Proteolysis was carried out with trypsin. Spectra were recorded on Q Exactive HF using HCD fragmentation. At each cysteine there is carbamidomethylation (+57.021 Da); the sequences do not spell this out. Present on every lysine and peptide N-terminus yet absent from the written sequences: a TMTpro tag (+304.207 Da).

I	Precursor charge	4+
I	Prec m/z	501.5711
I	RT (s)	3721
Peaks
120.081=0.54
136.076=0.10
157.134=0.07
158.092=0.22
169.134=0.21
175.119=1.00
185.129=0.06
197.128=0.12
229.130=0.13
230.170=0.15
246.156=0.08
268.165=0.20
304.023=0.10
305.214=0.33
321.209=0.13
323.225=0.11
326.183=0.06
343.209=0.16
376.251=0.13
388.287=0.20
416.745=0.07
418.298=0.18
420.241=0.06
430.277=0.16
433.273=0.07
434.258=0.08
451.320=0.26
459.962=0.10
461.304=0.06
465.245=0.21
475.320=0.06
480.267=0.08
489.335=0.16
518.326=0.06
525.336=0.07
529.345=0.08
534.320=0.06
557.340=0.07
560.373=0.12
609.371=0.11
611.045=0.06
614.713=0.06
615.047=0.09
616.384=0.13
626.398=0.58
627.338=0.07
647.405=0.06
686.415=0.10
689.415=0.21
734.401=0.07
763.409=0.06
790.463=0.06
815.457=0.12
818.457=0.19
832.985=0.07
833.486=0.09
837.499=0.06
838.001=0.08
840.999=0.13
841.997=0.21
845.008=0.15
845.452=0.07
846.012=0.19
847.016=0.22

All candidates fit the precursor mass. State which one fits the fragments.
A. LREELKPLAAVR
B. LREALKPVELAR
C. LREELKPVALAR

C fits best. The number of matched b and y ions is 6 for A, 3 for B and 9 for C.

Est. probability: 99%
Annotated peaks: 158.092 [y1-NH3] | 175.119 [y1] | 229.130 [y2-NH3] | 246.156 [y2] | 268.165 [internal-PVA] | 305.214 [cleaved tag] | 416.745 [b4++] | 418.298 [b1] | 430.277 [y4] | 459.962 [b6+++] | 525.336 [b8+++] | 529.345 [y5] | 609.371 [y6-NH3] | 626.398 [y6] | 686.415 [b3-NH3] | 815.457 [b4-NH3]